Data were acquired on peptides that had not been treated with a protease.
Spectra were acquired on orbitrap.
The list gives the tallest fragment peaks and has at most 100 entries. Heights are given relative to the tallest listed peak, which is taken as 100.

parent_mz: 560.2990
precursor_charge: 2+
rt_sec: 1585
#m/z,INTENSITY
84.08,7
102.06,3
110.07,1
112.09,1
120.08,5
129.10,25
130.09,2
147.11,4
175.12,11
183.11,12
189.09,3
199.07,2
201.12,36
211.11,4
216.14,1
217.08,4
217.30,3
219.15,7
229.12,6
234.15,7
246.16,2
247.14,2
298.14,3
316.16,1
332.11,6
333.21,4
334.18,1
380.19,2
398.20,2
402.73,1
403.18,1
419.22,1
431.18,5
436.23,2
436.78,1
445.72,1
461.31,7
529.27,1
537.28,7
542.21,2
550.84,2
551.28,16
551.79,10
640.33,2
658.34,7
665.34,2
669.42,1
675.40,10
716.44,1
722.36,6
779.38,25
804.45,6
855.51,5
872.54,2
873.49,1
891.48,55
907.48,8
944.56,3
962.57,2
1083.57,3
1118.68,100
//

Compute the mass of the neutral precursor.
Take the m/z, subtract 1.00728, multiply what remains by 2, and you get 1118.583 Da.

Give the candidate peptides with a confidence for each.
1. EVSEDVKVSK [very high]

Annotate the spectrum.
Imm-K-NH3 = 84.08, a1 = 102.06, y1-H2O = 129.10, y1-NH3 = 130.09, y1 = 147.11, a2 = 201.12, b2-H2O = 211.11, y2-H2O = 216.14, b2 = 229.12, y2 = 234.15, b3-H2O = 298.14, SED internal = 332.11, y3 = 333.21, y7 2+ = 402.73, VSED internal = 431.18, y4 = 461.31, b5-H2O = 542.21, y6 = 675.40, y7 = 804.45, y8 = 891.48

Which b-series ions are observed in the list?
b2.